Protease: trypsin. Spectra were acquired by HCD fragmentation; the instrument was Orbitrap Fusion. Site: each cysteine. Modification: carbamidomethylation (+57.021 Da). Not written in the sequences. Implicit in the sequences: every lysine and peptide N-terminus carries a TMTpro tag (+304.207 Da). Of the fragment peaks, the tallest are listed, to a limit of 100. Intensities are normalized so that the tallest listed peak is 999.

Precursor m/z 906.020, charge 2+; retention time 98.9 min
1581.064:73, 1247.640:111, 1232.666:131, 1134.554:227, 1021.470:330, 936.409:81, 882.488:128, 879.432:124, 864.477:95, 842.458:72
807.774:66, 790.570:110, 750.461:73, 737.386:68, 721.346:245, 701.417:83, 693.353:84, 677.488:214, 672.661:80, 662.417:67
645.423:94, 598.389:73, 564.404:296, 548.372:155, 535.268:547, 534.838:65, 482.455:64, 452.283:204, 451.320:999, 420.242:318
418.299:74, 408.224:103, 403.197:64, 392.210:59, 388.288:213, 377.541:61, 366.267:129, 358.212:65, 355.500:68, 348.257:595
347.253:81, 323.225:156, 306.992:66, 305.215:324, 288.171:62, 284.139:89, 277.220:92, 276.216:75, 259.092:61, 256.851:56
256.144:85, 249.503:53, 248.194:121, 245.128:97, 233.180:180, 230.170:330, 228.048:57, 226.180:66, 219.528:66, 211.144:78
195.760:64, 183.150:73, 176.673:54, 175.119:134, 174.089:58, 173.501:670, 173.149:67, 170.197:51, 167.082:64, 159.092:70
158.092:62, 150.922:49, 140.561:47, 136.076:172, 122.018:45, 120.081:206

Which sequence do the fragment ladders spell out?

Precursor neutral mass is 1810.025 Da (m/z 906.020, charge state 2+).

The y ladder begins at 19.018 (water plus a proton) and is read from the C-terminus:
y1 451.320: +432.302 = K(+304.21)
y2 564.404: +113.084 = L/I
y3 677.488: +113.084 = L/I
y4 790.570: +113.082 = L/I
Step from the last y ion to MH+: 1020.46 = a gap that this step does not resolve

b ions read from the N-terminal end; the starting point is a proton (1.007):
b1 420.242: +419.235 = D with the terminal +304.21
b2 535.268: +115.026 = D
b3 721.346: +186.078 = W
b5 1021.470: +300.124 = a gap (could be H + Y, or N + W, in either order)
b6 1134.554: +113.084 = L/I
b7 1247.640: +113.086 = L/I
Interval from the last b ion to the full peptide (MH+ less H2O): 545.38 = a gap (could be K(+304.21) + L/I, in either order)

Putting the steps together: DDW[300.124]LLLK. This is not a full sequence. L = Leu or Ile.

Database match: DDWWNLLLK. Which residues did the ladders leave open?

300.124: WN, 300.122 by calculation
Peptide mass: 1810.027 Da (calculated).

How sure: 99%
Marked peaks: y1 451.32, y2 564.40, y3 677.49, y4 790.57, b1 420.24, b2 535.27, b3 721.35, b5 1021.47, b6 1134.55, b7 1247.64, a3 693.35, imm(W) 159.09, tag ion 305.22